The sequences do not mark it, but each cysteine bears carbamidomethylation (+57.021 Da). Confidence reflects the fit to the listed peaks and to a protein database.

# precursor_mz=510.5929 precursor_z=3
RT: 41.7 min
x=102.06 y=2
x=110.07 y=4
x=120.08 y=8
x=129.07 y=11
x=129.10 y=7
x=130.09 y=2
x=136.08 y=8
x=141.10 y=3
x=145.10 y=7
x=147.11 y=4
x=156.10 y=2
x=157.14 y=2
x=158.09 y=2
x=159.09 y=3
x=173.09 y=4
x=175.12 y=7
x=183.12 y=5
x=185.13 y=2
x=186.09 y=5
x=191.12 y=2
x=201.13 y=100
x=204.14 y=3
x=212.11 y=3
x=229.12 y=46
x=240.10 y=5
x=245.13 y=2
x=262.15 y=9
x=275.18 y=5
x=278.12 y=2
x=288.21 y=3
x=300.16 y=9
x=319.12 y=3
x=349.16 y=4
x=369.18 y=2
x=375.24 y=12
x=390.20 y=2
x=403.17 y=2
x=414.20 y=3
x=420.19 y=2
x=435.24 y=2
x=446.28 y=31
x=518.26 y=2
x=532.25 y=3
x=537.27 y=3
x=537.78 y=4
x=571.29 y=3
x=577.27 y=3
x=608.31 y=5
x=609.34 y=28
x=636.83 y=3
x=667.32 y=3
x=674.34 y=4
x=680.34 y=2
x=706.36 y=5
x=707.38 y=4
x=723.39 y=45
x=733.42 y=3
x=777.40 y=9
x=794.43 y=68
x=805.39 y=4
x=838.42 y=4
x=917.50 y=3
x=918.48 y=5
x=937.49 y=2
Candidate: EQPTHVMVAFDAGK, 0.90
Elemental formula: C67H104N18O21S
Error: +14.7 ppm
Share of listed intensity explained: 12%
Marked peaks: {"120.08": "immonium F", "129.10": "y1-H2O", "240.10": "b2-H2O", "608.31": "y6", "275.18": "y3", "110.07": "immonium H", "838.42": "y8", "147.11": "y1", "537.78": "y10++", "707.38": "y7", "537.27": "y5", "204.14": "y2", "636.83": "y12++", "937.49": "y9", "102.06": "a1", "390.20": "y4", "130.09": "y1-NH3"}

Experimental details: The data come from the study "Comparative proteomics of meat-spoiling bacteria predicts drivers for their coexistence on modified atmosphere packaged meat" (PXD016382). Recorded for this sample: material: bacterial cells; medium: meat simulation medium; time: exponential growth phase. The enzyme used for digestion was trypsin. The instrument in this experiment was Q Exactive HF-X; ions were fragmented by HCD.